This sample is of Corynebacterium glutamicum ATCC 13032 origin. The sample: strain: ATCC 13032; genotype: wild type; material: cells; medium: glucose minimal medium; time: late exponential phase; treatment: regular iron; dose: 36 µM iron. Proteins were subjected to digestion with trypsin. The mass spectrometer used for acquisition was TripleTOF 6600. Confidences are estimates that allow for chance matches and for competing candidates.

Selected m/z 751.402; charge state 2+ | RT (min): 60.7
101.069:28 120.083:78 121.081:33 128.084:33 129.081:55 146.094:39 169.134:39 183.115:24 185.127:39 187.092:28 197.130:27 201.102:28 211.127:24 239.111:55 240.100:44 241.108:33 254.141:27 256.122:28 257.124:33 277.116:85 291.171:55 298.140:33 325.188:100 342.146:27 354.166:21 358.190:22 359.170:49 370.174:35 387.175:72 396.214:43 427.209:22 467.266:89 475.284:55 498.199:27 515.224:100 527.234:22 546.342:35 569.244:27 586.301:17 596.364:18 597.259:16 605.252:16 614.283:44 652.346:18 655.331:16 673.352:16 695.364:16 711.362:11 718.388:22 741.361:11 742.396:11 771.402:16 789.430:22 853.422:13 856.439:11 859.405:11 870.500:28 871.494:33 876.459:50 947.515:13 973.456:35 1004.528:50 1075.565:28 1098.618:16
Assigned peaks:
291.171,y3
475.284,y5
870.500,y9
1098.618,y11
257.124,b2
239.111,b2-H2O
240.100,b2-NH3
515.224,b4-H2O
614.283,b5-H2O
101.069,a1
742.396,prec-H2O(2+)
325.188,int PVQ
120.083,immonium F
Peptide: QQFEVPVQAAIGSK - probable
Formula: C67H108N18O21; Protein: Elongation factor 4 (lepA, Q8NN68); Location: 540-553; Organism: Corynebacterium glutamicum; Order taken from the database: E4-V5, P6-A9, A10-I11, G12-K14